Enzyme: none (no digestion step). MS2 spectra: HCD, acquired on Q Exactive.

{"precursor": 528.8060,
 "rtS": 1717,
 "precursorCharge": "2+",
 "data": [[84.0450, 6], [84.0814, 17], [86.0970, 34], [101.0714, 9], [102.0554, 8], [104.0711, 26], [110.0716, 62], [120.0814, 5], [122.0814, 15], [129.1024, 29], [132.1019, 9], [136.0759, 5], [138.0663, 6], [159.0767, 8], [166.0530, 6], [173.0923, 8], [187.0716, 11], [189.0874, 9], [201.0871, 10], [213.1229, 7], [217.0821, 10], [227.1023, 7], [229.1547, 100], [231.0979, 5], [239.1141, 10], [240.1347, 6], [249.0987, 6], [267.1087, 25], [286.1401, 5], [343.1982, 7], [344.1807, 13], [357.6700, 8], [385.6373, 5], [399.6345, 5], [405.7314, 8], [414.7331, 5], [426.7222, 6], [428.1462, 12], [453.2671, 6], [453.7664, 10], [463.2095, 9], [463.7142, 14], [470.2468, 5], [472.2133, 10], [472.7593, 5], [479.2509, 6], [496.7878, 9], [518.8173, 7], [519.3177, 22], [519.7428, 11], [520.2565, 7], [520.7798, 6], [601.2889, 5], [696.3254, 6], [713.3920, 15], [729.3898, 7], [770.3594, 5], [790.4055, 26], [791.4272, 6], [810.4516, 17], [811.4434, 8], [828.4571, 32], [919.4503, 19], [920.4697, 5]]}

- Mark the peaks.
  y(1): 132.1019
y(2): 229.1547
b(2): 217.0821
b(5): 601.2889
b(6): 729.3898
b(7): 828.4571
b(7)^2+: 414.7331
b(7)-H2O: 810.4516
b(7)-H2O^2+: 405.7314
a(2): 189.0874
imm E-H2O: 84.0450
imm K-NH3: 84.0814
imm L/I: 86.0970
imm Q: 101.0714
imm E: 102.0554

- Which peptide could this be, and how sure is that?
  SEQKQKVPL (prob. 98%)

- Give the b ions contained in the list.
  b2, b5, b6 and b7.